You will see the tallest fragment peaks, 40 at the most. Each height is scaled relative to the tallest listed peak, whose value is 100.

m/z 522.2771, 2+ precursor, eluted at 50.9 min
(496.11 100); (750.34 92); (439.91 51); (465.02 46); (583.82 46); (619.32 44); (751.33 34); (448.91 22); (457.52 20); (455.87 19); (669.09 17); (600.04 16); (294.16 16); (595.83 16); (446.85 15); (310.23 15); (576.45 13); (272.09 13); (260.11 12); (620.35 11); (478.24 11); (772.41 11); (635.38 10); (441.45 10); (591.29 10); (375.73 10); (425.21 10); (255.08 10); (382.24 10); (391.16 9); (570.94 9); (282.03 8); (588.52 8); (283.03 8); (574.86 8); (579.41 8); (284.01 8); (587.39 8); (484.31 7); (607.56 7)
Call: DRPHLMKF, almost certain
Modified residues: none
Precursor mass error: +1.4 ppm
Share of listed intensity explained: 45%
Cleavages seen: 5 of 7
Source protein: Large ribosomal subunit protein eL6 (rpl6, P79071)
Residues: 188-195
Taxon: Schizosaccharomyces pombe
Measured neutral mass: 1042.540 Da
Assignments:
(496.11 100) unassigned; (750.34 92) b6; (439.91 51) b7++; (465.02 46) y7++; (583.82 46) unassigned; (619.32 44) b5; (751.33 34) b6 iso1; (448.91 22) unassigned; (457.52 20) unassigned; (455.87 19) unassigned; (669.09 17) unassigned; (600.04 16) unassigned; (294.16 16) y2; (595.83 16) unassigned; (446.85 15) unassigned; (310.23 15) unassigned; (576.45 13) unassigned; (272.09 13) b2; (260.11 12) unassigned; (620.35 11) b5 iso1; (478.24 11) a4; (772.41 11) y6; (635.38 10) unassigned; (441.45 10) unassigned; (591.29 10) a5; (375.73 10) unassigned; (425.21 10) y3; (255.08 10) b2-NH3; (382.24 10) unassigned; (391.16 9) unassigned; (570.94 9) unassigned; (282.03 8) unassigned; (588.52 8) unassigned; (283.03 8) unassigned; (574.86 8) unassigned; (579.41 8) unassigned; (284.01 8) unassigned; (587.39 8) unassigned; (484.31 7) unassigned; (607.56 7) unassigned

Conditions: The sample was sourced from Schizosaccharomyces pombe OY26. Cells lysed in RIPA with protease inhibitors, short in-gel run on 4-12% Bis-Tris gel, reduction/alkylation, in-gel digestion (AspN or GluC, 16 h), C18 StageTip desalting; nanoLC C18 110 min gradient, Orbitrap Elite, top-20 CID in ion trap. Experimental condition: strain: oy26; material: whole cell lysate; extract: in-gel digest with AspN. Proteins were proteolysed with Asp-N. Note that the data were acquired on LTQ Orbitrap Elite with CID fragmentation. The fragment scans are low resolution (about ±0.5 m/z).